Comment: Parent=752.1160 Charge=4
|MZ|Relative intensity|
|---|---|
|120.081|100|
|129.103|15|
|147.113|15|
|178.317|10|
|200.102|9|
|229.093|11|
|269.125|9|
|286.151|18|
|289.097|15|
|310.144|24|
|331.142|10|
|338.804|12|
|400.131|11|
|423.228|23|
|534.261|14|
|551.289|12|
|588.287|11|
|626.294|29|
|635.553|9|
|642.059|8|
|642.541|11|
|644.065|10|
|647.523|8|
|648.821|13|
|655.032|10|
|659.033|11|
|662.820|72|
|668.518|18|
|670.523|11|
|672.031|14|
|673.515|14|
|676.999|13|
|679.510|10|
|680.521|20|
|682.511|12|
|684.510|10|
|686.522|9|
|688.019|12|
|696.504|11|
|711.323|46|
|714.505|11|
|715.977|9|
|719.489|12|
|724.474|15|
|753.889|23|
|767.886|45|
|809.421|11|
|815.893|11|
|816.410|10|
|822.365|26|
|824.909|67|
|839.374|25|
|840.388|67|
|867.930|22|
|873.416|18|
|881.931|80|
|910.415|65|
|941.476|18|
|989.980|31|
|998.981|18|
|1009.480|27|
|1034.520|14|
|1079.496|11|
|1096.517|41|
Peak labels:
147.113 y1+ +K
310.144 y2+ +M[Dioxidation]
423.228 y3+ +L
551.289 y4+ +Q
711.323 y5+ +C[Carbamidomethyl]
839.374 y6+ +Q
910.415 y7+ +A
1009.480 y8+ +V
1096.517 y9+ +S
286.151 b2+ +ER
626.294 b5+ +PQD
840.388 b7+ +VD
662.820 b11++
767.886 b13++ +PL
824.909 b14++ +N
881.931 b15++ +N
588.287 b15+++
998.981 b17++ +FS
129.103 y1-H2O+
534.261 y4-NH3+
1079.496 y9-NH3+
867.930 y15-H2O++
269.125 b2-NH3+
822.365 b7-H2O+
815.893 b14-H2O++
873.416 b15-NH3++
989.980 b17-H2O++
200.102 internal AQ
229.093 internal NN
289.097 internal QC[Carbamidomethyl]
120.081 immonium F
Possible sequences:
1. ERPQDVDQREAPLNNFSVAQC[Carbamidomethyl]QLM[Dioxidation]K	90%
Theoretical neutral mass: 3004.4131 Da | Mass error: +7.2 ppm | Explained intensity: 71% | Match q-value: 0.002 | Order not fixed by the main ion series: E1-R2, P3-D5, V6-D7, Q8-A11, P12-L13

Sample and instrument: Taxon: Homo sapiens. Conditions of this sample: strain: HEK293T; material: cells; genotype: HA-AKT1 overexpression; time: 48 h post transfection; extract: HA immunoprecipitation, AKT1 gel band. Proteolysis: trypsin. These are HCD spectra acquired on Orbitrap Fusion Lumos.